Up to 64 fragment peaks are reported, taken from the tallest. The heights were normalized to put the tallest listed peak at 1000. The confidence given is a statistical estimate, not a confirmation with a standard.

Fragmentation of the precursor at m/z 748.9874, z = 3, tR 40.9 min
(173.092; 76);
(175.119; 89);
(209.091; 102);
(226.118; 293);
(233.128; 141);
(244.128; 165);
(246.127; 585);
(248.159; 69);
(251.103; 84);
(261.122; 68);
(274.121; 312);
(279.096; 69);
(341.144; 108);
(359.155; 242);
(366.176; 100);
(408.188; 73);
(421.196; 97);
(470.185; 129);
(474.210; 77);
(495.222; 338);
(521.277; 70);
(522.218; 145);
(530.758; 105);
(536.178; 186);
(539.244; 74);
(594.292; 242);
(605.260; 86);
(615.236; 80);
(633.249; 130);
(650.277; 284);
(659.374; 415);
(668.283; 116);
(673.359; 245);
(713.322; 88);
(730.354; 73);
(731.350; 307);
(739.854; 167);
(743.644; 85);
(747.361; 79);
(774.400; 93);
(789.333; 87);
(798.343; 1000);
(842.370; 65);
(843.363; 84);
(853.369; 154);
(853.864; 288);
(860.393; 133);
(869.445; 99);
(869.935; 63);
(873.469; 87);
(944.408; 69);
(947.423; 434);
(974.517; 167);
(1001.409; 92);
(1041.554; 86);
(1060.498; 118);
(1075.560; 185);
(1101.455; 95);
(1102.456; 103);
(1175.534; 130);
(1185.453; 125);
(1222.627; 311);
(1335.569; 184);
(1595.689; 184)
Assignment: DKDYQPYC[Carbamidomethyl]DISEHVSC[Carbamidomethyl]TK
How sure: almost certain, 99%
Modified residues: carbamidomethylation on C8 and carbamidomethylation on C16 | Monoisotopic mass: 2243.9463 Da | Precursor error: -2.7 ppm | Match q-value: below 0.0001 | From protein: vitamin-K-epoxide reductase (warfarin-sensitive) (100121150, A0A7M7GEP9) | Location: 43-60 | Organism: Nasonia vitripennis | Observed mass: 2243.940 Da
Assignments: 226.118 [b2-H2O], 233.128 [int PY-CO], 244.128 [b2], 248.159 [y2], 251.103 [int DY-CO], 261.122 [int PY], 279.096 [int DY], 341.144 [b3-H2O], 359.155 [b3], 366.176 [y6 2+], 408.188 [y3], 474.210 [y8 2+], 495.222 [y4], 522.218 [b4], 530.758 [y9 2+], 536.178 [int PYC[Carbamidomethyl]D], 594.292 [y5], 633.249 [b5-NH3], 650.277 [b5], 668.283 [y11 2+], 731.350 [y6], 789.333 [y13-H2O 2+], 798.343 [y13 2+], 842.370 [y7-H2O], 843.363 [y7-NH3], 853.369 [y14-H2O 2+], 853.864 [y14-NH3 2+], 860.393 [y7], 947.423 [y8], 1001.409 [y16 2+], 1060.498 [y9], 1175.534 [y10], 1185.453 [b9], 1335.569 [y11], 1595.689 [y13]

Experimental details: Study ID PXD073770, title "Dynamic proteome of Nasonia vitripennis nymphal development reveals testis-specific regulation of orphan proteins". Species sampled: Nasonia vitripennis. The peptides result from digestion with trypsin. Instrument | Q Exactive HF.